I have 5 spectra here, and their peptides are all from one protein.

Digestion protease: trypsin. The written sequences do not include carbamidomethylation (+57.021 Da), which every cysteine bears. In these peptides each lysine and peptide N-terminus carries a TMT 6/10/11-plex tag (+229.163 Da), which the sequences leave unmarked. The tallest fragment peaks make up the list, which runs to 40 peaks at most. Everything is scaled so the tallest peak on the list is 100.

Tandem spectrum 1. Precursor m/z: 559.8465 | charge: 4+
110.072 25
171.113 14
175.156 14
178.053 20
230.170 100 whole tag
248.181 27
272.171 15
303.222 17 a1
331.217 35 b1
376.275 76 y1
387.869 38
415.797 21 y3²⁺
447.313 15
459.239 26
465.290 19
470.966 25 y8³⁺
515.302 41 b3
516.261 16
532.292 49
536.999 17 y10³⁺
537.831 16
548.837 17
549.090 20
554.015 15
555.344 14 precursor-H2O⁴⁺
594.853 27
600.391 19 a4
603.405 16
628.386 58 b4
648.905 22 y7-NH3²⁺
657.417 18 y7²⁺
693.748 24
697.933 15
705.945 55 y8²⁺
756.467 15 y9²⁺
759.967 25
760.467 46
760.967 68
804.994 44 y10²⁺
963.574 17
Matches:
1. TPSLPTPPTREPKK - 99%

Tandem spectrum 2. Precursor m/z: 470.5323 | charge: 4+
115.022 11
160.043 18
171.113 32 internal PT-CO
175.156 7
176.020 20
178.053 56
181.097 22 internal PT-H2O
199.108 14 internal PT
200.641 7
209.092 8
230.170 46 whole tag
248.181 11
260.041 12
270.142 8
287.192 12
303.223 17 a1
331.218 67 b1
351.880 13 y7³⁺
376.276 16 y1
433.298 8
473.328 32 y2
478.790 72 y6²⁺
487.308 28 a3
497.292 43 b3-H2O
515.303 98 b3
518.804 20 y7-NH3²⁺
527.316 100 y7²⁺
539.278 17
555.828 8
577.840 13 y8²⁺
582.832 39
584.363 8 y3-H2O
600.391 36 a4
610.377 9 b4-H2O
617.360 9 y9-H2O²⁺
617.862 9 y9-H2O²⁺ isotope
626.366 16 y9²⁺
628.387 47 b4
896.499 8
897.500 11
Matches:
1. TPSLPTPPTREPK - 99%

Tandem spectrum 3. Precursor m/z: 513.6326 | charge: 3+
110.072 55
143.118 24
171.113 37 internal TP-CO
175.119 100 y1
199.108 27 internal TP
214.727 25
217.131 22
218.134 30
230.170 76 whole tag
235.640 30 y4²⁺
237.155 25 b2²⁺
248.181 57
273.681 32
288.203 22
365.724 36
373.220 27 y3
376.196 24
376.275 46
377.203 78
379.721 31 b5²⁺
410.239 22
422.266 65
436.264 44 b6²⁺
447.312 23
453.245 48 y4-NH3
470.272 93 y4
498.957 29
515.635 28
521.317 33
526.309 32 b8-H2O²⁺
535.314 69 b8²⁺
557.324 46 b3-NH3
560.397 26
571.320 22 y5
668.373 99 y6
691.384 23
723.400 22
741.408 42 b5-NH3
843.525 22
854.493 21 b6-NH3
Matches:
1. SRTPSLPTPPTR - 99%

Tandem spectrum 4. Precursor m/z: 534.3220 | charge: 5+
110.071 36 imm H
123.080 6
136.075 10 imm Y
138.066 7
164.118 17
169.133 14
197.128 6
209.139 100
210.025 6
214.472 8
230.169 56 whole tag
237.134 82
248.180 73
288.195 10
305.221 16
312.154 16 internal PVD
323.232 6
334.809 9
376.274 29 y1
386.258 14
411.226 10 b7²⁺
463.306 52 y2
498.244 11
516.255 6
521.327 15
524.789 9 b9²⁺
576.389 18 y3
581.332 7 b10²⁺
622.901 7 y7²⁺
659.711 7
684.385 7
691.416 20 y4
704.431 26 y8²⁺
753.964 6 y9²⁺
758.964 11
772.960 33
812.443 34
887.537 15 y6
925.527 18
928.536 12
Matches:
1. HVPGGGSVQIVYKPVDLSK - 99%

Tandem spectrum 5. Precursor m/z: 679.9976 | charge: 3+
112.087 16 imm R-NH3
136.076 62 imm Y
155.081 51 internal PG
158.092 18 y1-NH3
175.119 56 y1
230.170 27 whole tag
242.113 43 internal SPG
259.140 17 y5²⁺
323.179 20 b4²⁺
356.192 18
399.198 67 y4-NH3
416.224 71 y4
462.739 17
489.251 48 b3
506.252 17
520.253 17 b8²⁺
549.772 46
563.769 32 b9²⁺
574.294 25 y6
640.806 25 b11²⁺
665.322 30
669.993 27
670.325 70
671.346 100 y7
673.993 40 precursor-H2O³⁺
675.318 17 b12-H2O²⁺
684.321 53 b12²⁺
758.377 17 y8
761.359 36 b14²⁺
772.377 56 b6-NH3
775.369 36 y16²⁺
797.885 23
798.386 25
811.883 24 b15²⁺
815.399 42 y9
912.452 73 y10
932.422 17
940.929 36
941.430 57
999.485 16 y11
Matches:
1. SGDRSGYSSPGSPGTPGSR - 99%

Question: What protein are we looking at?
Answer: Microtubule-associated protein tau (MAPT, P10636).

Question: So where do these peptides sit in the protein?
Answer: SGDRSGYSSPGSPGTPGSR (508-526), SRTPSLPTPPTR (527-538), TPSLPTPPTREPK (529-541), TPSLPTPPTREPKK (529-542), HVPGGGSVQIVYKPVDLSK (616-634).

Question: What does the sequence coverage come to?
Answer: The protein has 758 residues and they cover 54 of them (7%).